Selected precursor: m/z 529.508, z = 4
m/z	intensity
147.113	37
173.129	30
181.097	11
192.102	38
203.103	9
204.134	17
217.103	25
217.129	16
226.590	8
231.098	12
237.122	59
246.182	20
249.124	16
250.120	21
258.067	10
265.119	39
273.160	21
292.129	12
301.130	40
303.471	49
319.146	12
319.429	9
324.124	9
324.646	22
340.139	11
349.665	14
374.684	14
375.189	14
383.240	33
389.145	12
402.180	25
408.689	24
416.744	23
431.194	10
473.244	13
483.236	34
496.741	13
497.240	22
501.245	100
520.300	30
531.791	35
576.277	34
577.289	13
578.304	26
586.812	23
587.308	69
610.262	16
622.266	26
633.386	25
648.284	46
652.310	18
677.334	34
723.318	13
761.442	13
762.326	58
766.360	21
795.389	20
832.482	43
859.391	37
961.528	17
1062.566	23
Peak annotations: 147.113 = y1, 203.103 = TE-CO internal, 231.098 = TE internal, 237.122 = YT-CO internal, 246.182 = y2, 265.119 = YT internal, 292.129 = YQ internal, 301.130 = b2, 324.646 = b5++, 383.240 = y3, 402.180 = b3, 416.744 = y7++, 483.236 = b4-H2O, 501.245 = b4, 520.300 = y4, 531.791 = y9++, 586.812 = y10-H2O++, 587.308 = y10-NH3++, 633.386 = y5, 648.284 = b5, 761.442 = y6, 762.326 = b6, 832.482 = y7, 961.528 = y8, 1062.566 = y9
Top hit: HYTVM[Oxidation]NYQTEAQLHHVK
Chance of being right: 0.99
Modifications: oxidation on M5 | Monoisotopic mass: 2114.0004 Da | Matched intensity: 55% | Backbone bonds with an ion: 14 of 16 | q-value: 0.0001

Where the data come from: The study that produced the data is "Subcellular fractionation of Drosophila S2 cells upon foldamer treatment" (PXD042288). Sample from Drosophila melanogaster. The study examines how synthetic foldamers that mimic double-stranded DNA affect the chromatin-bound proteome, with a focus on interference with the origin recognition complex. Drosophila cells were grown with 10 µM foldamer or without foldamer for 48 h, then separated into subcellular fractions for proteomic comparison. Sample details: material: cultured cells; medium: Schneider's Drosophila medium; time: 48 h. The proteins had been digested by trypsin. MS instrument: Q Exactive HF | fragmentation: HCD.